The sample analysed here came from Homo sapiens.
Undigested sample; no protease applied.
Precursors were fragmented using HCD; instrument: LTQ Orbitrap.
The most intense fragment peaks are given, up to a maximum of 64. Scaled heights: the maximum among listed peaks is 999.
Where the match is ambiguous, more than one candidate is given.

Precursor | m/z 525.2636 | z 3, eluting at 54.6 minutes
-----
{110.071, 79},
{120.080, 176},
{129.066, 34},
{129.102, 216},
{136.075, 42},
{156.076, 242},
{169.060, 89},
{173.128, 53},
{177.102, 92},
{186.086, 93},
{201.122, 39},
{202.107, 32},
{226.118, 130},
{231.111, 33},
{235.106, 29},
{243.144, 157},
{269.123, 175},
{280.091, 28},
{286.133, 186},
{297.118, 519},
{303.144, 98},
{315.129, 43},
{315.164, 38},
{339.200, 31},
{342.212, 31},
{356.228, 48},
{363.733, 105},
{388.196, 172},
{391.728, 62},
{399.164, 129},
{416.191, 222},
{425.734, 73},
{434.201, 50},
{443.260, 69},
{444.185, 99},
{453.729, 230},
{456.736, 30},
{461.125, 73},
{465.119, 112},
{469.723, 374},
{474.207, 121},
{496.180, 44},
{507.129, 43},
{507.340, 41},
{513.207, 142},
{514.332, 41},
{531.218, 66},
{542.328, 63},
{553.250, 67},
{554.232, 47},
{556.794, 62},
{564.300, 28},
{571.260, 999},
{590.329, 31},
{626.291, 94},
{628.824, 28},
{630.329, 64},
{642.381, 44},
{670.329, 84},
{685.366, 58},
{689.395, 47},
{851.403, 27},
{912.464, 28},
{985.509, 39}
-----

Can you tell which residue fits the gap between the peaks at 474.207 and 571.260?
gap=97.053; residue=proline (P); residue mass=97.053

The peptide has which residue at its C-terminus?
The residue is histidine (H).

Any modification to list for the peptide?
None to report.

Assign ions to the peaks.
y1+ (156.076), y2+ (303.144), y4+ (474.207), y5+ (571.260), y5++ (286.133), y6+ (670.329), y8+ (912.464), y8++ (456.736), y10++ (556.794), y11++ (630.329), b3+ (315.129), y5-NH3+ (554.232), b2-H2O+ (169.060), b3-H2O+ (297.118), b4-H2O+ (444.185), b5-H2O+ (531.218), b9-H2O+ (985.509), internal-SI-CO (173.128), internal-GQ (186.086), internal-SI (201.122), internal-FS (235.106), internal-NK (243.144), internal-PGN (269.123), internal-SIN (315.164), internal-NKV (342.212), internal-INK (356.228), internal-PGNF (416.191), internal-SINK (443.260), imm(H) (110.071), imm(F) (120.080)

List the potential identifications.
1) EGQFSINKVPGNFH	0.99

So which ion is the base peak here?
m/z 571.260 is assigned as y5+, that is, the last 5 residues (PGNFH), charge 1+.

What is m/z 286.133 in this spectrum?
You are looking at y5++ at m/z 286.133, which corresponds to the last 5 residues (PGNFH), charge 2+.

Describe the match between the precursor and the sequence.
Compared with the calculated m/z (525.2634), the error amounts to +0.3 ppm.